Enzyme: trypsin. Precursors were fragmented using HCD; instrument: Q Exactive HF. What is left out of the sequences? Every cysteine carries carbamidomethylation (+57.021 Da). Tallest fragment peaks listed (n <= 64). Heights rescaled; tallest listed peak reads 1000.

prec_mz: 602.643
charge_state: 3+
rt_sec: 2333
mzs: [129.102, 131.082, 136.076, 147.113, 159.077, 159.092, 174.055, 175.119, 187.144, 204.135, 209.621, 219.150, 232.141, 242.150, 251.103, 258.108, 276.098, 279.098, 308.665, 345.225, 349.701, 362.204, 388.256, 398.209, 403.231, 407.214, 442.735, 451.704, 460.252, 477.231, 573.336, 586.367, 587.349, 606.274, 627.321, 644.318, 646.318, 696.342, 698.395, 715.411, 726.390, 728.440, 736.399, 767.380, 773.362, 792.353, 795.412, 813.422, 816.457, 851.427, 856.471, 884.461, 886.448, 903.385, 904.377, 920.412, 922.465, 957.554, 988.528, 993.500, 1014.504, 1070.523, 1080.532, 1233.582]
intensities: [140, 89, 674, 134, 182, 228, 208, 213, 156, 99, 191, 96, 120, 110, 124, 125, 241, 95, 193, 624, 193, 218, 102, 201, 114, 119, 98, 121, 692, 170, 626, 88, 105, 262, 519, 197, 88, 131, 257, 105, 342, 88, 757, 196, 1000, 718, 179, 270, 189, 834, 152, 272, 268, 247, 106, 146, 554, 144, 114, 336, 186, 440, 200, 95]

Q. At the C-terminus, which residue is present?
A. Arginine, symbol R.

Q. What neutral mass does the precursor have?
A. The expression (m/z − 1.00728) × 3 evaluates to 1804.907 Da.

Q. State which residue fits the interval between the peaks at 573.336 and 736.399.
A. The difference is 163.063, which corresponds to tyrosine (Y), residue mass 163.063.

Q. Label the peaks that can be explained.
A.
131.082 → int. SA-CO
136.076 → immonium Y
159.077 → int. SA
175.119 → y1
232.141 → y2
251.103 → int. DY-CO
258.108 → int. AAD
279.098 → int. DY
345.225 → y3
398.209 → b8-H2O++
407.214 → b8++
442.735 → b9++
460.252 → y4
573.336 → y5
627.321 → b6
698.395 → a7
726.390 → b7
736.399 → y6
795.412 → b8-H2O
813.422 → b8
851.427 → y7
884.461 → b9
922.465 → y8
993.500 → y9
1070.523 → b11
1080.532 → y10
1233.582 → b12

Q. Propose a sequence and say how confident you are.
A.
* IDRGANVSAADYIDLGR: 99%

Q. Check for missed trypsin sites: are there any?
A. 1 in total, after R3.

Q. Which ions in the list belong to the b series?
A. b6, b7, b8, b9, b11 and b12.

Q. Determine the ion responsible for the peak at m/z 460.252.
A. m/z 460.252 is due to y4, that is, the last 4 residues (DLGR), charge 1+.

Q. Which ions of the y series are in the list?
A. y1, y2, y3, y4, y5, y6, y7, y8, y9 and y10.